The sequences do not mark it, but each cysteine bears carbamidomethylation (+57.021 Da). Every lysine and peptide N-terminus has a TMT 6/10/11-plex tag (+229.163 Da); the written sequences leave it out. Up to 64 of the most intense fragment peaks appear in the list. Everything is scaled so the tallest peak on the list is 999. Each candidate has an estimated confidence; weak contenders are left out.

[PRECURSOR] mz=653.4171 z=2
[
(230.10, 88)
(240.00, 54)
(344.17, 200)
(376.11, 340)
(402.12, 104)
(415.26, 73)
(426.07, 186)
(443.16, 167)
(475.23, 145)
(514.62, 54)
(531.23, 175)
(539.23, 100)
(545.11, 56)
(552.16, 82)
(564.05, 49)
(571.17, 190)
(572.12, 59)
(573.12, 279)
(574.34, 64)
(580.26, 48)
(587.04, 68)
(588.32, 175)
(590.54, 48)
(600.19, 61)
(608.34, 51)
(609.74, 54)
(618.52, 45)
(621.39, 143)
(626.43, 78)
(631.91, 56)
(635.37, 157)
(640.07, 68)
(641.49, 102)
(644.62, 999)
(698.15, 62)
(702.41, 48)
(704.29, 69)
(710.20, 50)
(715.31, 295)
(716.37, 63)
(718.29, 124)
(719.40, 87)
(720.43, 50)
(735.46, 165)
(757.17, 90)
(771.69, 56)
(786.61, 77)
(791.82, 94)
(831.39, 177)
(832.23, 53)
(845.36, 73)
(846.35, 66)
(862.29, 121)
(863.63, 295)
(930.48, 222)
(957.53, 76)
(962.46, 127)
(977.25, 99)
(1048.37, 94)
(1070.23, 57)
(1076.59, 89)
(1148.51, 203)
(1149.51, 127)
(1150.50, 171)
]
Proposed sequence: NVQFLVK
Est. probability: 0.99
PTMs: only the fixed ones; Formula: C56[13C]8H106N12[15N]2O14; Monoisotopic mass: 1304.8222 Da; Mass error: -2.0 ppm; Matched intensity: 43%; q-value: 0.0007; Protein match: Carbamoyl-phosphate synthase [ammonia], mitochondrial (Cps1, Q8C196); Precursor neutral mass: 1304.820 Da; Order taken from the database: none
Marked peaks: {"b1": 344.17, "y1": 376.11, "a2": 415.26, "b2-NH3": 426.07, "b2": 443.16, "y2": 475.23, "b3": 571.17, "b3 iso1": 572.12, "y3": 588.32, "parent-H2O²⁺": 644.62, "b4": 718.29, "y4": 735.46, "b5": 831.39, "b5 iso1": 832.23, "b6": 930.48, "y6": 962.46}

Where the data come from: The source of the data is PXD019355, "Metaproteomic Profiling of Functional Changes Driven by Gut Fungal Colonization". The material is from Mus musculus. Jejunal tissue lysed by bead-beating, trypsin digested, TMT 6-plex labelled, C18 nanoLC 120 min gradient, Orbitrap Fusion Lumos with MS2 and MS3 (SPS) acquisition. Experimental condition: material: jejunal tissue. Protein cleavage by trypsin. Data were collected with CID fragmentation on Orbitrap Fusion Lumos. Fragment masses are of low resolution, good to about 0.5 m/z.